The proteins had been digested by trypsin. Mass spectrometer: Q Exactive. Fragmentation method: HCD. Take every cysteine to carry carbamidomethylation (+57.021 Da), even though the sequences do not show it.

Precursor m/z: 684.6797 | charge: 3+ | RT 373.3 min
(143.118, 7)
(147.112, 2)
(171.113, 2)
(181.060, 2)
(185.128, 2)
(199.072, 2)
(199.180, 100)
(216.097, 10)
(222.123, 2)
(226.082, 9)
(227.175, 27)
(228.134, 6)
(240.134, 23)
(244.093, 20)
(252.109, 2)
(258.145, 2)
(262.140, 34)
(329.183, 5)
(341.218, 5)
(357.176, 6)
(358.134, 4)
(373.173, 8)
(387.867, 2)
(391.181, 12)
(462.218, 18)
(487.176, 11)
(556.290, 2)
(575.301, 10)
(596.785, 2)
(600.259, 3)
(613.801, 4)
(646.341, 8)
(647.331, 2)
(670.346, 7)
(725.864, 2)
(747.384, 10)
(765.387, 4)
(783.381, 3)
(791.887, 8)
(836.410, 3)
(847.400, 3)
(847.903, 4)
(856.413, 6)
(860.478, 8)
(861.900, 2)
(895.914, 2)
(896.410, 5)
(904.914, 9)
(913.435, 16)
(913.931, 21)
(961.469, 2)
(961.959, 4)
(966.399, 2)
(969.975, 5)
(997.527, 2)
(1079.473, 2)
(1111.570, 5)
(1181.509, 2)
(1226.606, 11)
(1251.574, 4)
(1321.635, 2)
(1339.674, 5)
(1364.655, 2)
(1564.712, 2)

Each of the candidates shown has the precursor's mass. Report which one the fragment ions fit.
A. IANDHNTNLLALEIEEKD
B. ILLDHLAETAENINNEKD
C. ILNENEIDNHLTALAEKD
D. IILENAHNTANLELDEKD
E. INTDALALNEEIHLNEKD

Option C.

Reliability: very strong
Identified fragments: 199.180 is a2; 262.140 is y2; 227.175 is b2; 240.134 is int. EK-H2O; 913.931 is y16++ M+1; 244.093 is int. NE; 462.218 is y4; 913.435 is y16++; 391.181 is y3; 487.176 is int. NENE; 1226.606 is y11; 747.384 is y7; 216.097 is int. NE-CO; 575.301 is y5; 226.082 is int. NE-H2O; 904.914 is y16-NH3++; 373.173 is y3-H2O; 791.887 is y14++; 860.478 is y8; 646.341 is y6; 670.346 is y12++; 357.176 is int. LNE; 228.134 is int. LN; 856.413 is y15++; 969.975 is y17++; 341.218 is b3; 329.183 is int. AEK; 1339.674 is y12; 1111.570 is y10; 358.134 is int. NEN; 847.903 is y15-NH3++; 613.801 is y11++; 783.381 is y14-NH3++; 847.400 is y15-H2O++; 961.469 is y17-NH3++; 185.128 is int. AL; 997.527 is y9; 258.145 is int. EK; 725.864 is y13-H2O++; 252.109 is int. NH; 556.290 is y10++; 596.785 is b10++